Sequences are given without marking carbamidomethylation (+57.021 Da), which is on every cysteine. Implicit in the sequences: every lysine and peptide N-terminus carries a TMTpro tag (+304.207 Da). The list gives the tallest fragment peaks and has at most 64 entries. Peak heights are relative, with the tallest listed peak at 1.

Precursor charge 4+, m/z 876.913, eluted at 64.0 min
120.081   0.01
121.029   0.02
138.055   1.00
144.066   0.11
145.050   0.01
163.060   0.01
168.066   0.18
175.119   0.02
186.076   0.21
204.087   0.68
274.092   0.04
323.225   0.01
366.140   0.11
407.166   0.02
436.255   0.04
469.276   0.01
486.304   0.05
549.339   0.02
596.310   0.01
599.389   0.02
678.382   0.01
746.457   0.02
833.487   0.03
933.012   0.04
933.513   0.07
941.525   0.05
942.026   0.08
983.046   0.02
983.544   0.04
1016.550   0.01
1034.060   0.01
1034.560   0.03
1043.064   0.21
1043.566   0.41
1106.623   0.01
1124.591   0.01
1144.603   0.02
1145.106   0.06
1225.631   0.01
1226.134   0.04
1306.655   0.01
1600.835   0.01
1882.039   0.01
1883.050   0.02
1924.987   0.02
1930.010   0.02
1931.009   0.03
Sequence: MIEN[Glycan:HexNAc4Hex5]GSLSFLPTLR (confidence 90%)
Formula: C140[13C]7H243N23[15N]2O69S; Calculated monoisotopic mass: 3503.6171 Da; Share of listed intensity explained: 86%; Bonds covered: 8 of 13; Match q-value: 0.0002; Organism: Homo sapiens; Order not fixed by the main ion series: N4-L7, P11-L13
Peak labels: 120.081 imm F, 138.055 HexNAc fragment oxonium, 144.066 HexNAc fragment oxonium, 168.066 HexNAc-2H2O oxonium, 175.119 y1+, 186.076 HexNAc-H2O oxonium, 204.087 HexNAc oxonium, 366.140 HexHexNAc oxonium, 436.255 b1+, 469.276 y4-NH3+, 486.304 y4+, 549.339 b2+, 599.389 y5+, 678.382 b3+, 746.457 y6+, 833.487 y7+, 941.525 Y0++, 942.026 Y0++ isotope, 1043.064 Y1++, 1043.566 Y1++ isotope, 1144.603 Y2++, 1225.631 Y3++, 1306.655 Y4++, 1882.039 Y0+, 1883.050 Y0+ isotope

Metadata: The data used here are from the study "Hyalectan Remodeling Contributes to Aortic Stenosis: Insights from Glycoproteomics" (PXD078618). The material is from Homo sapiens. enzyme=trypsin. Run on Orbitrap Ascend, fragmented with HCD.